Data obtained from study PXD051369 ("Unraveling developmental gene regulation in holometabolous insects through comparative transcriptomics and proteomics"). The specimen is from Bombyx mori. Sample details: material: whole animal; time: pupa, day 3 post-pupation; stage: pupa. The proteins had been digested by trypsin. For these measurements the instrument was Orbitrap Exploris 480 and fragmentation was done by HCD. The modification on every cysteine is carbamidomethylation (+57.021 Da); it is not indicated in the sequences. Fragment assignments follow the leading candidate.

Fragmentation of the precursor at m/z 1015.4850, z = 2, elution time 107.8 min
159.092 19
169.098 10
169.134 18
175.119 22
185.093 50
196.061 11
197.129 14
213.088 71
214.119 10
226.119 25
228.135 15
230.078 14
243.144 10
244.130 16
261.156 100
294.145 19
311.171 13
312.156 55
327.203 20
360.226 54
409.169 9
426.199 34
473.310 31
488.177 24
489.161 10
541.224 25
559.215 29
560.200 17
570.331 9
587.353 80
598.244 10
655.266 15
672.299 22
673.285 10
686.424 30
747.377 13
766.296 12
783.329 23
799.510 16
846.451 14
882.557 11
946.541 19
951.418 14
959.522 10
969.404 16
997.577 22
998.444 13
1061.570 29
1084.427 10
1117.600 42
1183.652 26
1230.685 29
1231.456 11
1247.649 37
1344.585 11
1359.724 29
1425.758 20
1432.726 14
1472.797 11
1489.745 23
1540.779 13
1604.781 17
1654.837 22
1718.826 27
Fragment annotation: 159.092 [imm. W]; 169.134 [int PV-CO]; 185.093 [a2]; 197.129 [int PV]; 213.088 [b2]; 214.119 [int VN]; 228.135 [int NL]; 230.078 [int ND]; 243.144 [y2-H2O]; 244.130 [y2-NH3]; 261.156 [y2]; 294.145 [b3-H2O]; 311.171 [int PVN]; 312.156 [b3]; 327.203 [int LVN]; 360.226 [y3]; 409.169 [b4-NH3]; 426.199 [b4]; 473.310 [y4]; 541.224 [b5]; 570.331 [y5-NH3]; 587.353 [y5]; 598.244 [b6]; 655.266 [b7]; 686.424 [y6]; 766.296 [b8-NH3]; 783.329 [b8]; 799.510 [y7]; 946.541 [y8]; 969.404 [b9]; 1061.570 [y9]; 1084.427 [b10]; 1183.652 [y10-CH4SO]; 1231.456 [b11]; 1247.649 [y10]; 1425.758 [y13-CH4SO]; 1432.726 [y12]; 1489.745 [y13]; 1540.779 [y14-CH4SO]; 1604.781 [y14]; 1718.826 [y15]
Sequence: DPVNDGGQWDM(ox)LVNLVNK [0.99]
Mods: oxidation on M11
Theoretical neutral mass: 2028.9575 Da
Precursor error: -1.0 ppm
Residues whose order the peaks leave open: D1-P2, N17-K18